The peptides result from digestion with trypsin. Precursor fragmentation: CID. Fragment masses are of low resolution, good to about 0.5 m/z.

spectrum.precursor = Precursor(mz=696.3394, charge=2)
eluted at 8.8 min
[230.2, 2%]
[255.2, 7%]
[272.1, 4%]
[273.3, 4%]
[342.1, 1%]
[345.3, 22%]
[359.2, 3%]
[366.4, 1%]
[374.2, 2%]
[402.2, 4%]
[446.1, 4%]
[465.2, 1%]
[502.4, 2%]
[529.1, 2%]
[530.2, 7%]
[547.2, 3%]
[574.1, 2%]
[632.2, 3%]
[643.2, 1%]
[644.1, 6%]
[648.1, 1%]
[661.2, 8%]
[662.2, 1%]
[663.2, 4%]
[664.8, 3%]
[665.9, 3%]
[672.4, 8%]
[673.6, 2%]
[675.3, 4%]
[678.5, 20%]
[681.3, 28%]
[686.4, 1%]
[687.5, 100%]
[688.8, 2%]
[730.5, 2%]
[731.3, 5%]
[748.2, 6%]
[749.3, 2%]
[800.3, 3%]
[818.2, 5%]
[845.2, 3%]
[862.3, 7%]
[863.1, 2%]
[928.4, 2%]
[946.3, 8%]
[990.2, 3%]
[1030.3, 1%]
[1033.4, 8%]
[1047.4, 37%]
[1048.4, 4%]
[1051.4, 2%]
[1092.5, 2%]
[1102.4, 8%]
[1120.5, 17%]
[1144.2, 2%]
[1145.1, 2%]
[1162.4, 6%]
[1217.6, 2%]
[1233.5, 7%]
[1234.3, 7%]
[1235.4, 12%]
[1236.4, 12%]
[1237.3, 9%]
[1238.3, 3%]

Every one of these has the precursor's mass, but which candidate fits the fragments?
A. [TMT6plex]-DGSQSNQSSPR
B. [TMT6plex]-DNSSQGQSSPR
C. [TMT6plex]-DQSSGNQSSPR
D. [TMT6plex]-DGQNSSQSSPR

D, sequence [TMT6plex]-DGQNSSQSSPR. Matched b and y ions: 14 for A, 11 for B, 12 for C and 19 for D.

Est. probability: 0.99
Ion assignments:
  272.1 y2
  359.2 y3
  446.1 y4
  574.1 y5
  661.2 y6
  748.2 y7
  862.3 y8
  990.2 y9
  1047.4 y10
  345.3 b1
  402.2 b2
  530.2 b3
  818.2 b6
  946.3 b7
  1033.4 b8
  1120.5 b9
  800.3 b6-H2O
  928.4 b7-H2O
  1102.4 b9-H2O
  687.5 precursor-H2O 2+
  662.2 y6 M+1
  749.3 y7 M+1
  1048.4 y10 M+1